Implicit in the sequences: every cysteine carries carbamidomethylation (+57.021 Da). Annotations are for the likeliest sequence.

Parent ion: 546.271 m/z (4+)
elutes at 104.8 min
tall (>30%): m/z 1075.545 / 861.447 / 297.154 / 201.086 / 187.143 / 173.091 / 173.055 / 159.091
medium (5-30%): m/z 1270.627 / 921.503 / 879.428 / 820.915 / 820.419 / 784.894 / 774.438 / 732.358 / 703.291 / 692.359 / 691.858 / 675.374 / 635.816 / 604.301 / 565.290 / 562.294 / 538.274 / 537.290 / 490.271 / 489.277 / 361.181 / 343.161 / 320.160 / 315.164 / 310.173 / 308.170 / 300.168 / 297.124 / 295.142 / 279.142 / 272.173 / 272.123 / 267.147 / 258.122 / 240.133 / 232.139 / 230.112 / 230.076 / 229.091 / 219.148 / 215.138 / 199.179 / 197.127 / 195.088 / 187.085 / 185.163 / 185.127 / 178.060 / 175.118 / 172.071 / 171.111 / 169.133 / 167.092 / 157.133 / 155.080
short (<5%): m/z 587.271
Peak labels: 159.091 -> imm W, 173.055 -> b2, 175.118 -> y1, 230.076 -> b3, 232.139 -> y2, 272.123 -> internal AEA, 308.170 -> internal LGH, 315.164 -> a4, 343.161 -> b4, 361.181 -> y3, 489.277 -> y4, 538.274 -> y9^2, 587.271 -> y5-NH3, 604.301 -> y5, 691.858 -> y12^2, 732.358 -> y6, 784.894 -> y13^2, 820.419 -> y14^2, 820.915 -> y14^2+i, 879.428 -> y7, 1075.545 -> y9
Candidate sequences:
  GDGIAEAWLGHPVFQDKEGR (0.99)
Modified residues: none; Formula: C97H144N28O30; Share of listed intensity explained: 42%; Bond coverage: 14 of 19; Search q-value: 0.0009

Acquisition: Protease for the digest: trypsin. Instrument for these spectra: Q Exactive.